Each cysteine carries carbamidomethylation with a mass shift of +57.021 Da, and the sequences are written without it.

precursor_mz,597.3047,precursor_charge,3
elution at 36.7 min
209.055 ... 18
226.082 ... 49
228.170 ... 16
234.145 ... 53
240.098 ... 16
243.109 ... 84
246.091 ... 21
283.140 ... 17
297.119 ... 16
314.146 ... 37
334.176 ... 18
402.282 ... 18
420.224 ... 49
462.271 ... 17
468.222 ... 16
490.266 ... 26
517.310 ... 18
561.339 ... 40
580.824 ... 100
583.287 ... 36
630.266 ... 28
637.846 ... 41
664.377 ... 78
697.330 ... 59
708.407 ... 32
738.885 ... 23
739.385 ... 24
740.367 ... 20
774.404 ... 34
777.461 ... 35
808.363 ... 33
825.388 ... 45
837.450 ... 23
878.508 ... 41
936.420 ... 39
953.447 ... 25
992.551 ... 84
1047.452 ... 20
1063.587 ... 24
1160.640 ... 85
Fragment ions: 402.282 is y3+, 517.310 is y4+, 664.377 is y5+, 777.461 is y6+, 878.508 is y7+, 992.551 is y8+, 1063.587 is y9+, 1160.640 is y10+, 580.824 is y10++, 637.846 is y11++, 738.885 is y13++, 774.404 is y14++, 243.109 is b2+, 314.146 is b3+, 630.266 is b6+, 226.082 is b2-NH3+, 297.119 is b3-NH3+, 228.170 is internal-VK, 246.091 is internal-MN, 283.140 is internal-NPA, 490.266 is internal-FDVK, 739.385 is y13++ M+1
Candidates:
* NQAAMNPANTIFDVKR [99%]
Matched intensity: 62%; Bond coverage: 11 of 15; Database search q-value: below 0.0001

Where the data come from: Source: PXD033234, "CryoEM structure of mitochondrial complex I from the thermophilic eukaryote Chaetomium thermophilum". organism=Thermochaetoides thermophila. Experimental condition: material: purified mitochondrial complex I. The peptides come from proteins digested with trypsin. Spectra from Orbitrap Fusion Lumos, fragmentation method HCD.